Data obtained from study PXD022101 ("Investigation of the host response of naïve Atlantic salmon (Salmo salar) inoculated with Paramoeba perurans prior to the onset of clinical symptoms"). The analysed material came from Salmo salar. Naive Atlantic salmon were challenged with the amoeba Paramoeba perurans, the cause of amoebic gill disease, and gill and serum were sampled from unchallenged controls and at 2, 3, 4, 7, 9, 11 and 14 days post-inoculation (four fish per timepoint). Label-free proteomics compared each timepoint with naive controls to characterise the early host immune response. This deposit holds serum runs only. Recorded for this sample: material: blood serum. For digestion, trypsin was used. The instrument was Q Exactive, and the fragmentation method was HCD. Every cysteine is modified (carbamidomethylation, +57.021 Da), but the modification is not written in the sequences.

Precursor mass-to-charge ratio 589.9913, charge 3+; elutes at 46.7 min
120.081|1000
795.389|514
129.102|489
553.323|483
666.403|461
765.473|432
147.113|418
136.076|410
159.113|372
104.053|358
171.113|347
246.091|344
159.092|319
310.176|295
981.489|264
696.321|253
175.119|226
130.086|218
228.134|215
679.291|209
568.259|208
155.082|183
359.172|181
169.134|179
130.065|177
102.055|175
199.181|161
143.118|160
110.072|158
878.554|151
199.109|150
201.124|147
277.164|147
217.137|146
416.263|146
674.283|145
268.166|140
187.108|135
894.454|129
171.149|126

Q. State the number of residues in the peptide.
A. 15 residues long.

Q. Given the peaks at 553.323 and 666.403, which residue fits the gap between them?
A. The gap is 113.080, which matches leucine or isoleucine (L/I), residue mass 113.084.

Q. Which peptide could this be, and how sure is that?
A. TPGLMENFLVIHQLR
How sure: very high
Also possible: none

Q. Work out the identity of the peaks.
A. y1+ at 175.119, y3+ at 416.263, y4+ at 553.323, y4++ at 277.164, y5+ at 666.403, y6+ at 765.473, y7+ at 878.554, b2+ at 199.109, a2+ at 171.113, a3+ at 228.134, internal-PGL at 268.166, imm(E) at 102.055, imm(M) at 104.053, imm(H) at 110.072, imm(F) at 120.081
Looks chimeric with: MNLADEISVVQEEYK, charge 3, m/z 589.95; its peaks: y1+ at 147.113, b2+ at 246.091, y2+ at 310.176, b3+ at 359.172, y4+ at 568.259, b6+ at 674.283, y5+ at 696.321, y6+ at 795.389, y7+ at 894.454, y8+ at 981.489